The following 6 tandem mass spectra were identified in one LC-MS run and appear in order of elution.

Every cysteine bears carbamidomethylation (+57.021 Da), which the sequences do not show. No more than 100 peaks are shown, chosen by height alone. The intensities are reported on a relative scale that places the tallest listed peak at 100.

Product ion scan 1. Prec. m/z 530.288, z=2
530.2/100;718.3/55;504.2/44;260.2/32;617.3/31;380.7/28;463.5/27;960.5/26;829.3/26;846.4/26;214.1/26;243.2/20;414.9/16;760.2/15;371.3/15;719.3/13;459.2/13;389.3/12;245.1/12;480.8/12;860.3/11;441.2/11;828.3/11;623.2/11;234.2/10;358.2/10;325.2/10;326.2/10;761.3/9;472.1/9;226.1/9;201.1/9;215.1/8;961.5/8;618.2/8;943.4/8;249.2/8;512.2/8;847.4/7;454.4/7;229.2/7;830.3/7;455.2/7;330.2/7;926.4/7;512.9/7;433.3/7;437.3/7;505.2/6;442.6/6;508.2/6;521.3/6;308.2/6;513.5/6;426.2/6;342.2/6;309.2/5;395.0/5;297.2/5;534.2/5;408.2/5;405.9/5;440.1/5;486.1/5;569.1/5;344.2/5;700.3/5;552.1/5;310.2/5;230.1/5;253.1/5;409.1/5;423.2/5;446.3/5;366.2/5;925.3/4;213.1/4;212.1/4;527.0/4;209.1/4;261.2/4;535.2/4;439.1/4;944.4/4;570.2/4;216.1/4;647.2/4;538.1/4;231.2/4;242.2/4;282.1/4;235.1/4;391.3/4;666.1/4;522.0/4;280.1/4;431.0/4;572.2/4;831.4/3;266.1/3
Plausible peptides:
1) VNQTIDELK: confident
Annotated peaks: b2 214.1, y2-H2O 242.2, y2 260.2, b3 342.2, y3 389.3, b4-NH3 426.2, y8++ 480.8, y4 504.2, y4 iso1 505.2, prec-H2O++ 521.3, y5 617.3, y5 iso1 618.2, y6 718.3, y6 iso1 719.3, y7 846.4, y7 iso1 847.4, y8-NH3 943.4, y8-NH3 iso1 944.4, y8 960.5, y8 iso1 961.5

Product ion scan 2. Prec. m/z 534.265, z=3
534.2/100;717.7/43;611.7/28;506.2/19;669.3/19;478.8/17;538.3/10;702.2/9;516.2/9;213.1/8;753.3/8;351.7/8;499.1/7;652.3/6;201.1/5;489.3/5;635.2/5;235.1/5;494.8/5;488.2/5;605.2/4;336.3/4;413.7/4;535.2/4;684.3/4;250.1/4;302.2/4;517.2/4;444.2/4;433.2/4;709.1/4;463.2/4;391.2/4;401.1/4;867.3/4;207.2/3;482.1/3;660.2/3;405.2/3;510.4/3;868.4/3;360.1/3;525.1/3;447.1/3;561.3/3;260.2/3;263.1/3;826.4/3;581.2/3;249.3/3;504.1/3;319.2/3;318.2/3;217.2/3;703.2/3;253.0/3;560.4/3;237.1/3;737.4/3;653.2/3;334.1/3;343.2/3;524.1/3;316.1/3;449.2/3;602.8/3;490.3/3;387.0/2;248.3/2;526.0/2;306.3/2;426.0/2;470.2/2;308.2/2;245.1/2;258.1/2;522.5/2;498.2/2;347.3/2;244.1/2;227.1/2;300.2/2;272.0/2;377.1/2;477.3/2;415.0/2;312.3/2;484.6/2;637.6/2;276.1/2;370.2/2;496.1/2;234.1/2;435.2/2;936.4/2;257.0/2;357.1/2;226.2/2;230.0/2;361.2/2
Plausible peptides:
1) AANELGEDVPTISER: probable
Annotated peaks: b3 257.0, y6++ 351.7, y3 391.2, b5 499.1, y4 504.1, y5 605.2, y6-H2O 684.3, y6 702.2, y6 iso1 703.2

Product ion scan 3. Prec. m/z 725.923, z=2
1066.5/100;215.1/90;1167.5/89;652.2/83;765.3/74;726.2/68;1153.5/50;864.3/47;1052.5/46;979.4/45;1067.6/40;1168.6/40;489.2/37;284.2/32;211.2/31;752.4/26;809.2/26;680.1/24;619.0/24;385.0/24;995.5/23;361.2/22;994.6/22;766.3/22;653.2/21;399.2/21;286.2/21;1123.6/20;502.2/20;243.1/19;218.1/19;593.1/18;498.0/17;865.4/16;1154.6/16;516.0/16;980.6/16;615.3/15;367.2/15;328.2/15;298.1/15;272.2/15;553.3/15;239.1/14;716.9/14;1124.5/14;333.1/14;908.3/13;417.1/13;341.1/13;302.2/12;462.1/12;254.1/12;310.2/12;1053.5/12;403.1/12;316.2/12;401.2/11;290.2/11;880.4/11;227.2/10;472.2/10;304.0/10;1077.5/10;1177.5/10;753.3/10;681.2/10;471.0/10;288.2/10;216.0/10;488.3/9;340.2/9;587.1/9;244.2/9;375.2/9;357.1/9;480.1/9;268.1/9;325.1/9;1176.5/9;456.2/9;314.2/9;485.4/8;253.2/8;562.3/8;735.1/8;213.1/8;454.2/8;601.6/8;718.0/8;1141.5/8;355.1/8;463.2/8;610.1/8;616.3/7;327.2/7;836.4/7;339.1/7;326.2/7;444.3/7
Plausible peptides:
1) TILENQHLTILR: confident
Annotated peaks: b2 215.1, y2 288.2, b3-H2O 310.2, b3 328.2, y3 401.2, y8++ 498.0, y4 502.2, b5-H2O 553.3, y9++ 562.3, y10-H2O++ 610.1, y5 615.3, y5 iso1 616.3, y10++ 619.0, prec-H2O++ 716.9, y6 752.4, y6 iso1 753.3, b7 836.4, y7 880.4, y8 994.6, y9 1123.6, y9 iso1 1124.5

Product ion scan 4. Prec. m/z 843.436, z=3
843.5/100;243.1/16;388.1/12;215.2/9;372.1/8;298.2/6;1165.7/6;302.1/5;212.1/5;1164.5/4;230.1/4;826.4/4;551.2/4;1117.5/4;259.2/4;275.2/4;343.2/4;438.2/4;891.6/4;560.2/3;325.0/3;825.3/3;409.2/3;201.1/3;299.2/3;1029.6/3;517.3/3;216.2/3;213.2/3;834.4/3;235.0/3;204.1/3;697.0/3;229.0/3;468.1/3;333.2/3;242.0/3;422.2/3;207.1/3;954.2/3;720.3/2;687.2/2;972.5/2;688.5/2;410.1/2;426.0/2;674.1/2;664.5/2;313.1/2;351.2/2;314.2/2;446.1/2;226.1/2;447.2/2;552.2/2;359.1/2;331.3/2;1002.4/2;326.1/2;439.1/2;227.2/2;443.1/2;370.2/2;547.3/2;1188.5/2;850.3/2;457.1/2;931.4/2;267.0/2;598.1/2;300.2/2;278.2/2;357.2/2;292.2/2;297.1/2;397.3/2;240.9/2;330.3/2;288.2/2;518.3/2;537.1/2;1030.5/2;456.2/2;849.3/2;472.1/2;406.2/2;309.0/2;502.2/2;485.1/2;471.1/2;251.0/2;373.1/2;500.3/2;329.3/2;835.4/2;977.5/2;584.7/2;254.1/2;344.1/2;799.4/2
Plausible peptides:
1) IEEVNYGSQSGEATSALQLLYKK: probable
Annotated peaks: a2 215.2, b2 243.1, y2 275.2, b3 372.1, b3 iso1 373.1, y3 438.2, b4 471.1, y4 551.2, y5 664.5, y18++ 972.5, b9-H2O 1002.4, y19++ 1029.6

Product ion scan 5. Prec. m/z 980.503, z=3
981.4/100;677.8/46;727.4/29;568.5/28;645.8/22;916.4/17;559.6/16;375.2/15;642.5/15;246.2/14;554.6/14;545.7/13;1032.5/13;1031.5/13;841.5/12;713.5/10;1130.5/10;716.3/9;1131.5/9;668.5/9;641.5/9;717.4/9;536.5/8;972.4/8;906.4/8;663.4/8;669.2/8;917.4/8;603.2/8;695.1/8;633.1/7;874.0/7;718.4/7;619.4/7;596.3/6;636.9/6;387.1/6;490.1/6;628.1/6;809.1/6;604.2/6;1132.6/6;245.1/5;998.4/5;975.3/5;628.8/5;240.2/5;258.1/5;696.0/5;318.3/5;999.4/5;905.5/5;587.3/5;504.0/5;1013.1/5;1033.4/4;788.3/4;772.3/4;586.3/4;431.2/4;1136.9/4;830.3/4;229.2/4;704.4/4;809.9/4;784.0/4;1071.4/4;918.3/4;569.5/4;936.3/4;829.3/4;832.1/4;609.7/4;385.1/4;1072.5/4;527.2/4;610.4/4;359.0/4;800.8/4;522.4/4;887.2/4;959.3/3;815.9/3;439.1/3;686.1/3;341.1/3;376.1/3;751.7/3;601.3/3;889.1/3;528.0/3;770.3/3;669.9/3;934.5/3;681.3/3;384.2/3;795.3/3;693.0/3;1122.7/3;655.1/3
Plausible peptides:
1) EQM[Oxidation]VQRPLHFAVIDEVDSILIDEAR: confident
Annotated peaks: y2 246.2, b2 258.1, y3 375.2, y3 iso1 376.1, b3-H2O 387.1, y4 490.1, b9++ 568.5, y5 603.2, b11++ 677.8, y6 716.3, b6 788.3, b15++ 905.5, y8 916.4, y8 iso1 917.4, b8 998.4, y9 1031.5, y10 1130.5

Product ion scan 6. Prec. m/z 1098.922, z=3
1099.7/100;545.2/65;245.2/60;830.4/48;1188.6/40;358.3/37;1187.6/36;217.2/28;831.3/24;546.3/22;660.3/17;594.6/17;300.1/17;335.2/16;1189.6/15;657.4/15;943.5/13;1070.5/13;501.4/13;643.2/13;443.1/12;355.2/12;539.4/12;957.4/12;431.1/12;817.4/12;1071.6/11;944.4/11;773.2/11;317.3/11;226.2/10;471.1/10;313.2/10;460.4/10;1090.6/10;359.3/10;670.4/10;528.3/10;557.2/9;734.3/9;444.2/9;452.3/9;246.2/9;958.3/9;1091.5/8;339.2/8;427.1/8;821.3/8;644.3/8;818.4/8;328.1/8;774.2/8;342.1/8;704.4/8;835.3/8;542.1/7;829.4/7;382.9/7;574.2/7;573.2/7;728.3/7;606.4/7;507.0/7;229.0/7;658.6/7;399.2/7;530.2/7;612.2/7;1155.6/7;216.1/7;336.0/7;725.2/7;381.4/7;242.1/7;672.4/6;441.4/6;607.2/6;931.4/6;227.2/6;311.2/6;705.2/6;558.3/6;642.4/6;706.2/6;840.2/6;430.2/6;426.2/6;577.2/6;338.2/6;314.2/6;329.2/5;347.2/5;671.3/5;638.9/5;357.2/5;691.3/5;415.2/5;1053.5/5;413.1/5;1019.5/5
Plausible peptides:
1) LMLIQAFLSKPDMYVIDEPFIGLDPISTK: confident
Annotated peaks: a2 217.2, b2 245.2, y3 335.2, b3 358.3, b3 iso1 359.3, y4-H2O 430.2, b4 471.1, y5 545.2, y5 iso1 546.3, b10++ 573.2, y6 660.3, b6 or b12-H2O++ 670.4, b7 817.4, y8 830.4, y8 iso1 831.3, y9 943.5, y10 1090.6, y10 iso1 1091.5, y11 1187.6

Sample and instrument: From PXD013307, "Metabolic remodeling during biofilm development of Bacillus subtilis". The sample under study is from Bacillus subtilis subsp. subtilis NCIB 3610 = ATCC 6051 = DSM 10. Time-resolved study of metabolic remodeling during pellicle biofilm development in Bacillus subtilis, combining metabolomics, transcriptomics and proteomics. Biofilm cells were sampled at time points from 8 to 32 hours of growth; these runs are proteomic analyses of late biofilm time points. Sample conditions: strain: NCIB 3610; material: pellicle biofilm cells; time: 28 h. Cleaved with trypsin. Fragmentation: HCD. The fragment scans are low resolution (about ±0.5 m/z).